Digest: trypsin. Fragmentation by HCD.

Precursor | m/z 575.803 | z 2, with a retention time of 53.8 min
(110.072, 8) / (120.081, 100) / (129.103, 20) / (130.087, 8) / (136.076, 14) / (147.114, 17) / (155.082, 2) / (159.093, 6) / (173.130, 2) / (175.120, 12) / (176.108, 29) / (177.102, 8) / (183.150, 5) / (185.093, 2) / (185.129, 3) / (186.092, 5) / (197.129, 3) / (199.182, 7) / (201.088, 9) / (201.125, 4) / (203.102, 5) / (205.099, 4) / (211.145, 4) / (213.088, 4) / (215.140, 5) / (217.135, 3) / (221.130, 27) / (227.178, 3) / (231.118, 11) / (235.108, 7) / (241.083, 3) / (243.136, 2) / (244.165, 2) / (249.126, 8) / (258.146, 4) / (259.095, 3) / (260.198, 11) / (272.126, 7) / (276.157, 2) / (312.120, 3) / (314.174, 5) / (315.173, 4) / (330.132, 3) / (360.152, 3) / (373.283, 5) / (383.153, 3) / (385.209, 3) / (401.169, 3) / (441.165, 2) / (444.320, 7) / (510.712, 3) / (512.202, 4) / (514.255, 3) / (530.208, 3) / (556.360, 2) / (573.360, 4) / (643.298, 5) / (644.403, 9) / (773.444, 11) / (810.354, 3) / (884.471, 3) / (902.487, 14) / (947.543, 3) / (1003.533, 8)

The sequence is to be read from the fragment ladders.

Precursor: m/z 575.803; charge: 2+; neutral mass: 1149.591 Da.

y series from the C-terminal end, starting value H2O + H+ (19.018):
y1 147.114: +128.096 = K
y2 260.198: +113.084 = L/I
y3 373.283: +113.085 = L/I
y4 444.320: +71.037 = A
y5 573.360: +129.040 = E
y6 644.403: +71.043 = A
y7 773.444: +129.041 = E
y8 902.487: +129.043 = E
y9 1003.533: +101.046 = T
Taking the last y ion from MH+ leaves 147.07 = F

Result: FTEEAEALLK, 1149.592 Da (calculated). These steps cannot tell L from I.

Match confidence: very strong
Peaks accounted for:
| m/z | ion |
|---|---|
| 120.081 | immonium F |
| 129.103 | y1-18 |
| 130.087 | y1-17 |
| 147.114 | y1 |
| 185.129 | internal AL |
| 199.182 | internal LL-28 |
| 201.088 | internal EA |
| 221.130 | a2 |
| 227.178 | internal LL |
| 241.083 | internal EE-18 |
| 249.126 | b2 |
| 259.095 | internal EE |
| 260.198 | y2 |
| 272.126 | internal AEA |
| 312.120 | internal EEA-18 |
| 314.174 | internal EAL |
| 330.132 | internal EEA |
| 373.283 | y3 |
| 385.209 | internal AEAL |
| 401.169 | internal EAEA |
| 444.320 | y4 |
| 573.360 | y5 |
| 644.403 | y6 |
| 773.444 | y7 |
| 884.471 | y8-18 |
| 902.487 | y8 |
| 1003.533 | y9 |